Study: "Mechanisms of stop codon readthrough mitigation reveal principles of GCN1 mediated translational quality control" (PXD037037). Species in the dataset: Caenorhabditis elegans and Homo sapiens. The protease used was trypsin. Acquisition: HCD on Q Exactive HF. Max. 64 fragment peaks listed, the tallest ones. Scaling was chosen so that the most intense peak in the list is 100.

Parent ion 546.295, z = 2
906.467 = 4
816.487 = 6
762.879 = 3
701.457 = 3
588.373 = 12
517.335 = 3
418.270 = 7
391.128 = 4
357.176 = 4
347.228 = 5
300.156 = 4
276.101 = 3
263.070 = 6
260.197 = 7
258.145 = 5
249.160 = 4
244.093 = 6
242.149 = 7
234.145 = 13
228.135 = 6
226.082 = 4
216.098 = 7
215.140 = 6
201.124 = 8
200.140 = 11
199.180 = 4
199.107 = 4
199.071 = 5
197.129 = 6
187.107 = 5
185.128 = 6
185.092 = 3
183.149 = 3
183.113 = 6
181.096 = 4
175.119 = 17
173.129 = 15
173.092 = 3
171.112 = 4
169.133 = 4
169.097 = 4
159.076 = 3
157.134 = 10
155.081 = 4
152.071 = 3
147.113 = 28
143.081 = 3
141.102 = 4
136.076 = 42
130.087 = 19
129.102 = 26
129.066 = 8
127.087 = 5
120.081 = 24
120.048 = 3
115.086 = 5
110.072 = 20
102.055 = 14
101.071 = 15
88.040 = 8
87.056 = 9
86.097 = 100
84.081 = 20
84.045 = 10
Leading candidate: GAM(ox)DIAVALSK
Reliability: firm, 99%
Mods: oxidation on M3
Matched intensity: 46%
Bond coverage: 9 of 10
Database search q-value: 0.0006
Protein match: Nuclear RNA export factor 1 (nxf-1, Q9XVS7)
Taxon: Caenorhabditis elegans
Observed mass: 1090.575 Da
Residues whose order the peaks leave open: G1-A2
Peak assignments:
m/z 86.097: L/I immonium
m/z 147.113: y1
m/z 129.102: y1-H2O
m/z 84.081: K-NH3 immonium
m/z 130.087: y1-NH3
m/z 101.071: a2
m/z 234.145: y2
m/z 588.373: y6
m/z 88.040: D immonium
m/z 129.066: b2
m/z 418.270: y4
m/z 242.149: internal-AVA
m/z 816.487: y8
m/z 347.228: y3
m/z 300.156: internal-DIA
m/z 391.128: b4
m/z 276.101: b3
m/z 701.457: y7
m/z 517.335: y5